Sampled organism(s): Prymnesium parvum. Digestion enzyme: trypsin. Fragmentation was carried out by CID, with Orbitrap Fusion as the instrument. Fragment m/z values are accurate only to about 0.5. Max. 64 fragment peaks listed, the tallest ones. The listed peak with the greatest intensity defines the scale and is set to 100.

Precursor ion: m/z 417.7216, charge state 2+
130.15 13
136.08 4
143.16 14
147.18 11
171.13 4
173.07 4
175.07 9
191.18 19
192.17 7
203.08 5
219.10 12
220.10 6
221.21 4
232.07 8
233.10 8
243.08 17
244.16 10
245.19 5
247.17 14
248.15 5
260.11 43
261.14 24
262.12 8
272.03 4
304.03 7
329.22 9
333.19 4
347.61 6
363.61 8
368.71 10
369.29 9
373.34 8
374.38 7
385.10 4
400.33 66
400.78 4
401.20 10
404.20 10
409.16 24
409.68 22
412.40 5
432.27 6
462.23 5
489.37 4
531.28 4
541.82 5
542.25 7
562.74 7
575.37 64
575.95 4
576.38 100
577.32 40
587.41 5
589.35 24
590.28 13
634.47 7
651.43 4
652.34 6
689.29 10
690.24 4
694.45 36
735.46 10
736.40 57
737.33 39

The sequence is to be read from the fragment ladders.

The precursor ion (m/z 417.7216, charge 2+) has a neutral mass of 833.429 Da.

Series: y; read from: C-terminus; start: water plus a proton (19.018):
y1 147.18: +128.16 = K/Q
y3 373.34: +226.16 = tentatively E + P, or L/I + L/I, order unknown
y5 575.37: +202.03 = tentatively A + M, or D + S, or T + T, order unknown
y6 735.46: +160.09 = C(+57.02)
Last y ion to whole peptide (MH+): 98.98 = V

Take a proton (1.007) as the start and read the b series from the N-terminus:
b2 260.11: +259.10 = tentatively C(+57.02) + V, or K/Q + M, order unknown
b4 462.23: +202.12 = tentatively A + M, or D + S, or T + T, order unknown
(MH+ - H2O) less the final b ion: 354.20 = a gap of unknown composition

Sequence with mass gaps: VC[+57.0215]<gap 202.12><gap 226.16>(K/Q).

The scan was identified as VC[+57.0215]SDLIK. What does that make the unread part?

202.12 Da is SD, whose residues add up to 202.059.
226.16 Da is LI, whose residues add up to 226.168.
Its calculated mass is 833.432 Da, and the precursor gives 833.429.

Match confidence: fairly high, 95%
Peaks accounted for:
y1-NH3	130.15
y1	147.18
a2	232.07
b2	260.11
b3-H2O	329.22
y3	373.34
b4	462.23
y5	575.37
y6	735.46